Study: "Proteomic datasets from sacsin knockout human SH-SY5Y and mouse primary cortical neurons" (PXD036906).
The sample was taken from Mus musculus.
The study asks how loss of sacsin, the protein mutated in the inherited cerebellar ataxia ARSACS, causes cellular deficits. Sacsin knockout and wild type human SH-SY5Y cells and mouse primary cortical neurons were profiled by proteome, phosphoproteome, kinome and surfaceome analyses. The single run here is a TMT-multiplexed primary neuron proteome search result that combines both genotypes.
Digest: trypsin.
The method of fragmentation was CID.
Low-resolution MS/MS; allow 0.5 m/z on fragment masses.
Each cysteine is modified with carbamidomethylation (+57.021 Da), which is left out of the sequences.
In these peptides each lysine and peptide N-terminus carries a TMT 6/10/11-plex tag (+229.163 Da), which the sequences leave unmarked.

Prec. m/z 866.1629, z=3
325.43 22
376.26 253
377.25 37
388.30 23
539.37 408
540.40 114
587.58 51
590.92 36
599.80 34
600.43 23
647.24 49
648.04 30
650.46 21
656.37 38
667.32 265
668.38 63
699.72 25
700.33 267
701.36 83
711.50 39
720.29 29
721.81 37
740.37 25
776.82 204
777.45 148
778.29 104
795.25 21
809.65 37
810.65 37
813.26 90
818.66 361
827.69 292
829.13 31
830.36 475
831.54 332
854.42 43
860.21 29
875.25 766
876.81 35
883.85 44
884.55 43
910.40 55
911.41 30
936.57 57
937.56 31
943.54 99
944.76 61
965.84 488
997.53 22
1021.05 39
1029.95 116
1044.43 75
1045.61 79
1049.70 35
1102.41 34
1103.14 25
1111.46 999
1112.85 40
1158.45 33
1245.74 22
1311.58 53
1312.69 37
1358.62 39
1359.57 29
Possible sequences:
- SAAQLPLSNSLQLTLYQYK | 99%
Elemental formula: C113[13C]8H196N26[15N]2O34
Monoisotopic mass: 2595.4678 Da
Precursor mass error: -0.4 ppm
Intensity explained: 76%
Backbone bonds with an ion: 13 of 18
From protein: Prostaglandin E synthase 2 (Ptges2, Q8BWM0)
Location: 89-107
Organism: Mus musculus
Order not shown by the fragments: S1-A2, A3-L5, P6-L7, N9-S10
Explained peaks: 376.26 -> y1; 539.37 -> y2; 667.32 -> y3; 830.36 -> y4; 943.54 -> y5; 1044.43 -> y6; 388.30 -> b2; 700.33 -> b5; 910.40 -> b7; 997.53 -> b8; 599.80 -> b10²⁺; 1311.58 -> b11; 656.37 -> b11²⁺; 720.29 -> b12²⁺; 776.82 -> b13²⁺; 827.69 -> b14²⁺; 965.84 -> b16²⁺; 1029.95 -> b17²⁺; 813.26 -> y4-NH3; 818.66 -> b14-H2O²⁺; 875.25 -> b15-H2O²⁺; 1111.46 -> b9 or b18²⁺; 377.25 -> y1 isotope; 540.40 -> y2 isotope; 668.38 -> y3 isotope; 701.36 -> b5 isotope; 911.41 -> b7 isotope; 1312.69 -> b11 isotope